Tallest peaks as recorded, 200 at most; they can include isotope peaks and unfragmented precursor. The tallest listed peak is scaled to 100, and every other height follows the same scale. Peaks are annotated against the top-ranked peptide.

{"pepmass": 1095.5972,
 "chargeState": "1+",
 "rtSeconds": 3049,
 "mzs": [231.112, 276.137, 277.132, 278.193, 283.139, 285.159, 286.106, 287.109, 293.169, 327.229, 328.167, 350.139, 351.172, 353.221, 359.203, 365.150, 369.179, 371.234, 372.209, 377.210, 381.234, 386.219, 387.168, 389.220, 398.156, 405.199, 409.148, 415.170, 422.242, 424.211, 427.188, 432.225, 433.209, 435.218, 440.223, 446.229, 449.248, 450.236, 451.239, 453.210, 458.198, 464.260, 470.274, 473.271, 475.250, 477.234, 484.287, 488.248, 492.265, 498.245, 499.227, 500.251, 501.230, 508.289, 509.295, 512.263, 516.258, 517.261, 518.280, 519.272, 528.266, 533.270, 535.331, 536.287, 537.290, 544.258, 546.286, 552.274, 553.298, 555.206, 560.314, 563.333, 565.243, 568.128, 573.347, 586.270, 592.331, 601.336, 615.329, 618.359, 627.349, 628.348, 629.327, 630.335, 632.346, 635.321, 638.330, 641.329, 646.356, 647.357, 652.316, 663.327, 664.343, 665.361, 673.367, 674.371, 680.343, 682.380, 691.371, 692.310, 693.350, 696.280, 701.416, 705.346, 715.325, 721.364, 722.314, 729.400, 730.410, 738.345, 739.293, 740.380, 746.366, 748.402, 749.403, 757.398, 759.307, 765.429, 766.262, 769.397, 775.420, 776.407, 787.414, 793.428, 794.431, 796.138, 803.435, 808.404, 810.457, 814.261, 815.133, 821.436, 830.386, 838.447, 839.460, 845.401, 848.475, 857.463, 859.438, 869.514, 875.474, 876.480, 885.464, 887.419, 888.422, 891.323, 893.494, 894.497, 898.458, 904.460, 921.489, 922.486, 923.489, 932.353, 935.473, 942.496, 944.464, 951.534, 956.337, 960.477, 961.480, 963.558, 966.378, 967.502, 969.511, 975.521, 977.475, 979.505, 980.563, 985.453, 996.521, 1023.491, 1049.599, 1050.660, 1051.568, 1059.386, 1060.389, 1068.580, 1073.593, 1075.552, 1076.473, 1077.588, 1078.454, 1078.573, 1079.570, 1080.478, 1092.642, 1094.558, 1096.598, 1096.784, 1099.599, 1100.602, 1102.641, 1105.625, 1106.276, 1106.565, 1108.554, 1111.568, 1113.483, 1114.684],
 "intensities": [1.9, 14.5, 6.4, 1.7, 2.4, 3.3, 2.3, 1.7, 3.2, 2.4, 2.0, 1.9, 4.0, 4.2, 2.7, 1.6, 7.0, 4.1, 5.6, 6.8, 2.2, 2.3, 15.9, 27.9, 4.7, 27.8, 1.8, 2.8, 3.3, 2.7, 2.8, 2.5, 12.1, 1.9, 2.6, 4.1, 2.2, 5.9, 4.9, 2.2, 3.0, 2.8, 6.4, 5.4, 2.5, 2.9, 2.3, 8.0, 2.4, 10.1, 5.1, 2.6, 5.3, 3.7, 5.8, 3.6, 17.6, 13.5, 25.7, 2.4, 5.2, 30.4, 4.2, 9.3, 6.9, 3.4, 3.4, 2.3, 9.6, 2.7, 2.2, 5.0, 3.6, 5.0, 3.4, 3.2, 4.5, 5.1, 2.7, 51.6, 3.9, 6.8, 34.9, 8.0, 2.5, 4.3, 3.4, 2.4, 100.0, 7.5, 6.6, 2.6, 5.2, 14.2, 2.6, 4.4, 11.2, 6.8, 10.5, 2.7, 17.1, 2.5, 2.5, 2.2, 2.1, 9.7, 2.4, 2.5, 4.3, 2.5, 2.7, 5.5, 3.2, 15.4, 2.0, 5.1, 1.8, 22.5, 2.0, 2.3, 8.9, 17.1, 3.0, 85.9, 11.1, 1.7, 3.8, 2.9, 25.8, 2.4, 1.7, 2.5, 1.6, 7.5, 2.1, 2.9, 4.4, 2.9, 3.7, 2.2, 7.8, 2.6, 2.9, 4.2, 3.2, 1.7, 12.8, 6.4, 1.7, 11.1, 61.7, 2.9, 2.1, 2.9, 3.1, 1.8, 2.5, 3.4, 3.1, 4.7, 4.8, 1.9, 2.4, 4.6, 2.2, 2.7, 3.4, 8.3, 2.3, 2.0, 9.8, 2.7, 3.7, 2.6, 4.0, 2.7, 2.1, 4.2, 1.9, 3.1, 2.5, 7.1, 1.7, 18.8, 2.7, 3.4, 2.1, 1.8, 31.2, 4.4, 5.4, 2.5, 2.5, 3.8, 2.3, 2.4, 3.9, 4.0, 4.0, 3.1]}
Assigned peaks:
450.236 → y4
563.333 → y5 +L
691.371 → y6 +Q
838.447 → y7 +F
967.502 → y8 +E
533.270 → b4
646.356 → b5 +L
793.428 → b6 +F
921.489 → b7 +Q
285.159 → y3-H2O
432.225 → y4-H2O
433.209 → y4-NH3
546.286 → y5-NH3
674.371 → y6-NH3
821.436 → y7-NH3
516.258 → b4-NH3
628.348 → b5-H2O
629.327 → b5-NH3
775.420 → b6-H2O
776.407 → b6-NH3
904.460 → b7-NH3
960.477 → b8-H2O
961.480 → b8-NH3
377.210 → a3
618.359 → a5
765.429 → a6
893.494 → a7
1077.588 → precursor-H2O
1078.573 → precursor-NH3
276.137 → int. FQ
389.220 → int. FQL
536.287 → int. FQLF
537.290 → int. FQLF 13C
630.335 → b5-NH3 13C
647.357 → b5 13C
794.431 → b6 13C
839.460 → y7 13C
894.497 → a7 13C
922.486 → b7 13C
923.489 → b7 13C2
1079.570 → precursor-NH3 13C
Interpretation: KEFQLFQGV (0.99)
Modifications: none
Monoisotopic mass: 1094.5760 Da
Intensity explained: 48%
Protein match: tRNA (cytidine(32)/guanosine(34)-2'-O)-methyltransferase (FTSJ1, Q9UET6)
Residues: 34-42
Organism: Homo sapiens
Observed mass: 1094.590 Da
Residues the ladder does not order: G8-V9

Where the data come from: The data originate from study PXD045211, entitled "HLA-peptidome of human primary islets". Organism: Homo sapiens. Conditions of this sample: material: pancreatic islets; clinical group: non-diabetic donor; treatment: none (untreated); extract: HLA class I-bound peptides (W6/32 immunoprecipitation). The spectra come from peptides that were not subjected to protease digestion. Note that the instrument was timsTOF SCP.